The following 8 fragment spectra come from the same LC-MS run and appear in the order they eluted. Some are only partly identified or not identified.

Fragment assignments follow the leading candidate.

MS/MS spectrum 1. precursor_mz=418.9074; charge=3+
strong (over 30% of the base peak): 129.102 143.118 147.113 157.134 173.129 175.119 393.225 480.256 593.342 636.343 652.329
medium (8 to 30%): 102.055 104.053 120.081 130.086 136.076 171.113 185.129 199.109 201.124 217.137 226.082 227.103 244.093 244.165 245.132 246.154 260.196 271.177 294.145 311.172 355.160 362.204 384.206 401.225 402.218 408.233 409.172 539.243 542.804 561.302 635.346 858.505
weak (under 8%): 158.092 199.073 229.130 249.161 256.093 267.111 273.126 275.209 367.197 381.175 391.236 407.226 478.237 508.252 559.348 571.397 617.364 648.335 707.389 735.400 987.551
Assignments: 147.113 = y1 | 275.209 = y2 | 617.364 = y5 | 858.505 = y7 | 987.551 = y8 | 542.804 = y9++ | 362.204 = y9+++ | 171.113 = b2 | 129.102 = y1-H2O | 130.086 = y1-NH3 | 143.118 = a2 | 102.055 = Imm-E
ID: GLPEQLNEVKK [0.90]
Calculated monoisotopic mass: 1253.6980 Da
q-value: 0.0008
Protein's organism: Cellulophaga lytica

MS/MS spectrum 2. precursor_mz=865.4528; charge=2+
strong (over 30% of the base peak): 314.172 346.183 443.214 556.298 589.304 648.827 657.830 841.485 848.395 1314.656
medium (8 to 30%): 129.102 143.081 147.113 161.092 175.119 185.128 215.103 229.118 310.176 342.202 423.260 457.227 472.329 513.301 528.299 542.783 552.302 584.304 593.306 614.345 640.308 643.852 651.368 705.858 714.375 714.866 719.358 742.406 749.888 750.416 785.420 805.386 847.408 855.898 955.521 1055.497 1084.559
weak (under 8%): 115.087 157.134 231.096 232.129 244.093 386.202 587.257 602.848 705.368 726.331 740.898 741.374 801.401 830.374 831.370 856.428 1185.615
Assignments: 161.092 = y2 | 232.129 = y3 | 185.128 = b2 | 314.172 = b3 | 513.301 = b5 | 614.345 = b6 | 742.406 = b7 | 841.485 = b8 | 955.521 = b9 | 1084.559 = b10 | 542.783 = b10++ | 1185.615 = b11 | 593.306 = b11++ | 1314.656 = b12 | 657.830 = b12++ | 714.375 = b13++ | 749.888 = b14++ | 785.420 = b15++ | 143.081 = y2-H2O | 584.304 = b11-H2O++ | 648.827 = b12-H2O++ | 705.368 = b13-H2O++ | 705.858 = b13-NH3++ | 740.898 = b14-H2O++ | 741.374 = b14-NH3++ | 157.134 = a2
ID: AIEKATQVNETELAAAA [0.99]
Calculated monoisotopic mass: 1728.8894 Da
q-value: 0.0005
Protein's organism: Cellulophaga lytica

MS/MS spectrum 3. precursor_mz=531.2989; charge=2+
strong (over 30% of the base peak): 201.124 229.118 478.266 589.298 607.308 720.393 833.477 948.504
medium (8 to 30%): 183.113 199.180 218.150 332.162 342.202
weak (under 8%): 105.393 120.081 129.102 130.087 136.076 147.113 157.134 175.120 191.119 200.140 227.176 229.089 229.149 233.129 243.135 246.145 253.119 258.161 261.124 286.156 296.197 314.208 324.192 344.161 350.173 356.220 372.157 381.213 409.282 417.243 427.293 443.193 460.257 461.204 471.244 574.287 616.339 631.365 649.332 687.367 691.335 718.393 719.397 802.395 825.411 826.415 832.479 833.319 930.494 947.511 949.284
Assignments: 147.113 = y1 | 218.150 = y2 | 381.213 = y3 | 478.266 = y4 | 607.308 = y5 | 720.393 = y6 | 833.477 = y7 | 417.243 = y7++ | 948.504 = y8 | 229.118 = b2 | 342.202 = b3 | 129.102 = y1-H2O | 130.087 = y1-NH3 | 200.140 = y2-H2O | 460.257 = y4-H2O | 589.298 = y5-H2O | 930.494 = y8-H2O | 324.192 = b3-H2O | 201.124 = a2 | 314.208 = a3 | 199.180 = internal-LI-CO | 227.176 = internal-LI | 233.129 = internal-PY-CO | 243.135 = internal-IE | 261.124 = internal-PY | 332.162 = internal-PYA | 356.220 = internal-LIE | 461.204 = internal-EPYA | 471.244 = internal-DLIE | 136.076 = Imm-Y
ID: IDLIEPYAK [0.99]
Calculated monoisotopic mass: 1060.5805 Da
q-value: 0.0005
Protein's organism: Cellulophaga lytica

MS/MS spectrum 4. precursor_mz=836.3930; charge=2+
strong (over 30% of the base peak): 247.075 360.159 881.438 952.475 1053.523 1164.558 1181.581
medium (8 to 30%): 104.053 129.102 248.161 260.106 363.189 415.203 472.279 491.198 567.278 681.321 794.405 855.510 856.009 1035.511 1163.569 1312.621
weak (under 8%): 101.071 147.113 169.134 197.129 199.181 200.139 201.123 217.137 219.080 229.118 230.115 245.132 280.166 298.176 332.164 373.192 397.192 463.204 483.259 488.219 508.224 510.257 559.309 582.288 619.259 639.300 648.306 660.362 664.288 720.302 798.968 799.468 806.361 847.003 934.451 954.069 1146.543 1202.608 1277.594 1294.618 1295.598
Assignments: 147.113 = y1 | 248.161 = y2 | 363.189 = y3 | 510.257 = y4 | 567.278 = y5 | 681.321 = y6 | 794.405 = y7 | 881.438 = y8 | 952.475 = y9 | 1053.523 = y10 | 1181.581 = y11 | 1312.621 = y12 | 247.075 = b2 | 360.159 = b3 | 491.198 = b4 | 619.259 = b5 | 720.302 = b6 | 129.102 = y1-H2O | 1035.511 = y10-H2O | 1163.569 = y11-H2O | 1164.558 = y11-NH3 | 582.288 = y11-H2O++ | 1294.618 = y12-H2O | 1295.598 = y12-NH3 | 648.306 = y12-NH3++ | 219.080 = a2 | 332.164 = a3 | 463.204 = a4 | 201.123 = internal-SL | 217.137 = internal-LM-CO | 229.118 = internal-DL | 230.115 = internal-QT | 245.132 = internal-LM | 260.106 = internal-MQ | 373.192 = internal-LMQ | 488.219 = internal-DLMQ | 101.071 = Imm-Q | 104.053 = Imm-M
ID: MDLMQTASLNGFDTK [0.99]
Calculated monoisotopic mass: 1670.7644 Da
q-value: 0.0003
Protein's organism: Cellulophaga lytica

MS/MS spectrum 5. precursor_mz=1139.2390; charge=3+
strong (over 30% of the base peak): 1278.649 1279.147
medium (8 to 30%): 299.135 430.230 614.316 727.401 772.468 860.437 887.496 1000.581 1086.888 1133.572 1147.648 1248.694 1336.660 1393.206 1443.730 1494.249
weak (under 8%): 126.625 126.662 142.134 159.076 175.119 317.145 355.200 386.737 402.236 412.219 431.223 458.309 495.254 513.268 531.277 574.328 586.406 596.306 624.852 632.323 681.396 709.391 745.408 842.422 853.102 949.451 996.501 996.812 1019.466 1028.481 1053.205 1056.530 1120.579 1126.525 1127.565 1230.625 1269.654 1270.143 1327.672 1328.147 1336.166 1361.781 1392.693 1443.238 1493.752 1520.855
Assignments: 175.119 = y1 | 458.309 = y4 | 586.406 = y5 | 772.468 = y7 | 386.737 = y7++ | 887.496 = y8 | 1000.581 = y9 | 1147.648 = y10 | 574.328 = y10++ | 1248.694 = y11 | 624.852 = y11++ | 1361.781 = y12 | 681.396 = y12++ | 1278.649 = y24++ | 1336.166 = y25++ | 1392.693 = y26++ | 1493.752 = y28++ | 159.076 = b2 | 317.145 = b4 | 430.230 = b5 | 531.277 = b6 | 632.323 = b7 | 745.408 = b8 | 860.437 = b9 | 1270.143 = y24-NH3++ | 299.135 = b4-H2O | 412.219 = b5-H2O | 513.268 = b6-H2O | 614.316 = b7-H2O | 727.401 = b8-H2O | 842.422 = b9-H2O | 996.501 = b11-H2O | 1019.466 = b21-NH3++ | 1126.525 = b23-NH3++ | 402.236 = a5 | 1133.572 = parent-NH3+++ | 1393.206 = y26++ 13C
ID: SATGLTTIDPGYKNTGSCESAITFLDGEKGILR [0.90]
Protein's organism: Cellulophaga lytica

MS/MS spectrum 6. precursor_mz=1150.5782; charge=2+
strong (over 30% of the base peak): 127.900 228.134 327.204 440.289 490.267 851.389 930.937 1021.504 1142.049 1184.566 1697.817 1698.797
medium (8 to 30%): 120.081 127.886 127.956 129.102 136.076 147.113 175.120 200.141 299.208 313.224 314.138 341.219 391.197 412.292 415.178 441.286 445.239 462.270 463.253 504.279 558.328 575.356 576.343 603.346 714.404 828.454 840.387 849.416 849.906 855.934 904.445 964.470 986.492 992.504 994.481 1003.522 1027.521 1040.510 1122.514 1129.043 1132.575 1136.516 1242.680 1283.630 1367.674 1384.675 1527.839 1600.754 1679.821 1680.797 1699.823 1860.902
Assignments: 147.113 = y1 | 463.253 = y4 | 576.343 = y5 | 851.389 = y8 | 964.470 = y9 | 1021.504 = y10 | 1184.566 = y11 | 1283.630 = y12 | 1384.675 = y13 | 1600.754 = y15 | 1697.817 = y16 | 849.416 = y16++ | 1860.902 = y17 | 930.937 = y17++ | 228.134 = b3 | 327.204 = b4 | 440.289 = b5 | 603.346 = b6 | 129.102 = y1-H2O | 445.239 = y4-H2O | 558.328 = y5-H2O | 1367.674 = y13-NH3 | 1679.821 = y16-H2O | 1680.797 = y16-NH3 | 840.387 = y16-H2O++ | 200.141 = a3 | 299.208 = a4 | 412.292 = a5 | 575.356 = a6 | 1142.049 = parent-NH3++ | 314.138 = internal-PTD | 391.197 = internal-YGLG | 136.076 = Imm-Y
ID: GGLVIYPTDTVYGLGCDITNTK [0.90]
Protein's organism: Cellulophaga lytica

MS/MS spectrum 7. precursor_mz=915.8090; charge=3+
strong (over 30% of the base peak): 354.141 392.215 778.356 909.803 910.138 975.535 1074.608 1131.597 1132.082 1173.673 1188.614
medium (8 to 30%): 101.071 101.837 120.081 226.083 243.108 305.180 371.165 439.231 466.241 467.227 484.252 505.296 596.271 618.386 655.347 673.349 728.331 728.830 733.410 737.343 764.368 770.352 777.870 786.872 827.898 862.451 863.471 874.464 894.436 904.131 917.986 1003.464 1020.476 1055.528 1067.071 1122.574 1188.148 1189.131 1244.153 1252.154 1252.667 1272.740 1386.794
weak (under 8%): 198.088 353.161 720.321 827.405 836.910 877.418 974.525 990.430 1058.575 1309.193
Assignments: -
ID: unassigned

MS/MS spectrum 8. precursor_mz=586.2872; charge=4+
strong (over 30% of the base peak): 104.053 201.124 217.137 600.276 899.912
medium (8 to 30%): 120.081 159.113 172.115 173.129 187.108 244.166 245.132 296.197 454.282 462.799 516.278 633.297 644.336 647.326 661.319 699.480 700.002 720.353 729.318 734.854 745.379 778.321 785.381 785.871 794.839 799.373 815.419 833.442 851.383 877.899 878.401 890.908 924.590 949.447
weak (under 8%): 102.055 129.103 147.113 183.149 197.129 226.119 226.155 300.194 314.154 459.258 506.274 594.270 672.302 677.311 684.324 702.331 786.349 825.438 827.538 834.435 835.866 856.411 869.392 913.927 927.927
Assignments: 147.113 = y1 | 244.166 = y2 | 459.258 = y5 | 516.278 = y6 | 644.336 = y8 | 745.379 = y9 | 672.302 = y15++ | 729.318 = y16++ | 794.839 = y17++ | 851.383 = y18++ | 899.912 = y19++ | 949.447 = y20++ | 245.132 = b2 | 129.103 = y1-H2O | 226.155 = y2-H2O | 890.908 = y19-H2O++ | 314.154 = b3-H2O | 217.137 = a2 | 173.129 = internal-LS-CO | 197.129 = internal-VP | 201.124 = internal-LS | 300.194 = internal-SIV | 104.053 = Imm-M | 120.081 = Imm-F
ID: MLSIVPLMNGGGLFETGAGGSAPK and a calcium ion in place of two protons (+37.947 Da), position not fixed by the fragments [0.90]
Protein's organism: Cellulophaga lytica

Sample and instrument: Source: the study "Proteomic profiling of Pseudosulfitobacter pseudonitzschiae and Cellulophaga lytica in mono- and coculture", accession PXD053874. The study's record names Cellulophaga lytica and Pseudosulfitobacter pseudonitzschiae. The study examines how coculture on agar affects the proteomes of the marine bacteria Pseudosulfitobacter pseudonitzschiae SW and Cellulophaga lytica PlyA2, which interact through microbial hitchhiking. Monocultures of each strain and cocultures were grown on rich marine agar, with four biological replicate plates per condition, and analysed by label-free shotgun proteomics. Digestion protease: trypsin. Tandem mass spectra were obtained on Orbitrap Exploris 480 by means of HCD fragmentation.